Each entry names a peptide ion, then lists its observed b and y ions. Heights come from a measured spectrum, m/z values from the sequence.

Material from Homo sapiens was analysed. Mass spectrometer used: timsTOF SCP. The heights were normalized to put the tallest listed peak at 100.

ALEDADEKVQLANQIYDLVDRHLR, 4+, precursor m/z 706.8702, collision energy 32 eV
288.20	43	y2
291.19	64	y4^2+
314.17	61	b3
425.26	21	y3
454.77	83	y7^2+
500.24	35	b5
550.27	60	b10^2+
581.36	69	y4
593.82	91	y9^2+
615.26	40	b6
650.36	84	y10^2+
714.39	72	y11^2+
771.41	58	y12^2+
806.93	100	y13^2+
863.47	50	y14^2+
908.54	21	y7
971.47	42	b9
977.04	50	y16^2+
1041.08	20	y17^2+

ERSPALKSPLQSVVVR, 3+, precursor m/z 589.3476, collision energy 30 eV
274.19	40	y2
286.15	33	b2
373.18	45	b3
373.26	33	y3
391.73	24	b7^2+
400.75	5	y7^2+
435.25	67	b8^2+
449.28	46	y8^2+
472.32	58	y4
483.77	54	b9^2+
492.80	39	y9^2+
541.27	34	b5
556.84	35	y10^2+
559.36	100	y5
604.34	22	b11^2+
647.86	30	b12^2+
654.36	67	b6
687.41	53	y6
697.43	13	y13^2+
740.95	48	y14^2+
782.45	34	b7
796.46	20	b15^2+
800.50	60	y7
869.48	35	b8
897.55	50	y8
984.58	10	y9

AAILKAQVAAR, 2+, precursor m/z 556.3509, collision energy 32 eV
256.17	49	b3
317.19	35	y3
369.25	51	b4
416.26	6	y4
497.34	21	b5
544.32	17	y5
568.38	25	b6
615.36	100	y6
696.44	15	b7
743.45	39	y7
856.54	16	y8
969.62	16	y9

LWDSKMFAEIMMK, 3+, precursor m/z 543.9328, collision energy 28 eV
278.15	48	y2
300.17	45	b2
490.24	93	b8^2+
500.74	72	y8^2+
522.28	49	y4
564.78	53	y9^2+
608.30	93	y10^2+
651.32	29	y5
665.81	50	y11^2+
722.36	37	y6
758.85	100	y12^2+
869.43	39	y7
1000.47	23	y8

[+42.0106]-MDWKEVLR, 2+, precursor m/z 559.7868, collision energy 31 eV
288.20	27	y2
387.27	47	y3
516.31	100	y4
644.41	70	y5
732.30	9	b5
830.49	16	y6
945.52	19	y7

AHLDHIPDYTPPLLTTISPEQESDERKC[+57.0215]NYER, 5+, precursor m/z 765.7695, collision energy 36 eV
209.10	41	b2
322.19	43	b3
371.15	61	y5^2+
392.71	69	b7^2+
437.21	15	b4
450.22	100	b8^2+
467.22	53	y3
531.75	62	b9^2+
574.27	55	b5
577.77	37	y8^2+
581.27	80	y4
582.28	45	b10^2+
630.80	58	b11^2+
678.80	37	y10^2+
679.33	39	b12^2+
687.36	7	b6
735.87	52	b13^2+
741.30	19	y5
743.32	42	y11^2+
784.41	56	b7
792.41	39	b14^2+
807.35	71	y12^2+
842.94	56	b15^2+
869.39	25	y6
871.87	49	y13^2+
920.40	55	y14^2+
963.92	53	y15^2+
1020.46	50	y16^2+
1163.55	7	b10

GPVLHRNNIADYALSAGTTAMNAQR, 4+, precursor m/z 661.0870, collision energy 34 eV
254.15	85	b3
303.18	34	y2
367.23	14	b4
374.21	29	y3
444.74	70	b8^2+
488.26	27	y4
501.29	61	b9^2+
504.29	30	b5
536.80	7	b10^2+
594.32	54	b11^2+
619.30	100	y5
675.85	45	b12^2+
690.34	58	y6
711.37	53	b13^2+
767.91	13	b14^2+
791.38	13	y7
811.43	38	b15^2+
892.43	27	y8
949.45	17	y9
1001.56	16	b9
1020.49	23	y10
1107.52	18	y11
1187.63	43	b11

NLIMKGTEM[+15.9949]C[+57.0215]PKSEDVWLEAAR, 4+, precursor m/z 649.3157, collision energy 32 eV
228.13	33	b2
246.16	17	y2
317.19	33	y3
341.22	16	b3
373.20	22	y6^2+
446.24	100	y4
472.26	28	b4
559.32	96	y5
588.29	14	y10^2+
597.77	18	b10^2+
600.35	8	b5
652.34	7	y11^2+
657.38	23	b6
745.40	28	y6
758.42	7	b7
780.88	16	y13^2+
818.38	22	b14^2+
844.47	10	y7
875.89	23	b15^2+
887.47	21	b8
925.43	15	b16^2+
969.44	29	y16^2+
997.95	4	y17^2+
1018.47	23	b17^2+
1062.00	14	y18^2+
1194.53	16	b10

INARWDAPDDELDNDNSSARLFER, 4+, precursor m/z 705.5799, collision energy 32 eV
228.14	49	b4^2+
299.17	15	b3
378.69	17	b6^2+
414.21	35	b7^2+
439.75	22	y7^2+
451.23	50	y3
455.27	16	b4
483.26	44	y8^2+
520.25	58	b9^2+
540.28	56	y9^2+
564.31	36	y4
577.76	46	b10^2+
597.80	36	y10^2+
641.35	6	b5
642.29	46	b11^2+
654.82	38	y11^2+
698.83	21	b12^2+
712.33	60	y12^2+
756.38	100	b6
768.87	74	y13^2+
813.36	55	b14^2+
827.42	94	b7
833.39	32	y14^2+
870.88	13	b15^2+
890.91	30	y15^2+
948.42	24	y16^2+
965.52	12	y8
996.95	30	y17^2+
1032.47	17	y18^2+
1039.50	17	b9
1154.52	6	b10

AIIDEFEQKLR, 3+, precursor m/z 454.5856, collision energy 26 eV
416.30	40	y3
532.77	100	y8^2+
544.36	68	y4
673.40	89	y5
820.47	43	y6
1064.54	19	y8

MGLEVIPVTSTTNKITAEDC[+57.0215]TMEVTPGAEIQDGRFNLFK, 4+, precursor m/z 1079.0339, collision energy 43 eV
302.15	30	b3
407.27	23	y3
431.20	46	b4
441.25	17	y7^2+
530.26	100	b5
562.80	27	y9^2+
643.35	59	b6
683.86	24	y11^2+
719.38	22	y12^2+
740.40	18	b7
796.41	42	y14^2+
839.47	25	b8
846.94	44	y15^2+
878.98	22	b17^2+
881.50	18	y7
896.47	17	y16^2+
940.52	12	b9
960.99	26	y17^2+
996.53	17	y8
1027.55	19	b10

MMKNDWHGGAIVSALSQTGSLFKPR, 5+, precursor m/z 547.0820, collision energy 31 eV
272.17	54	y2
400.27	84	y3
402.74	56	y7^2+
453.26	100	y8^2+
472.20	74	b7^2+
500.71	35	b8^2+
529.22	68	b9^2+
547.34	59	y4
560.81	85	y10^2+
564.74	54	b10^2+
617.35	92	y11^2+
620.25	79	b5
621.28	67	b11^2+
652.87	44	y12^2+
660.42	18	y5
670.82	53	b12^2+
696.39	25	y13^2+
714.33	65	b13^2+
747.45	68	y6
804.47	36	y7
905.52	46	y8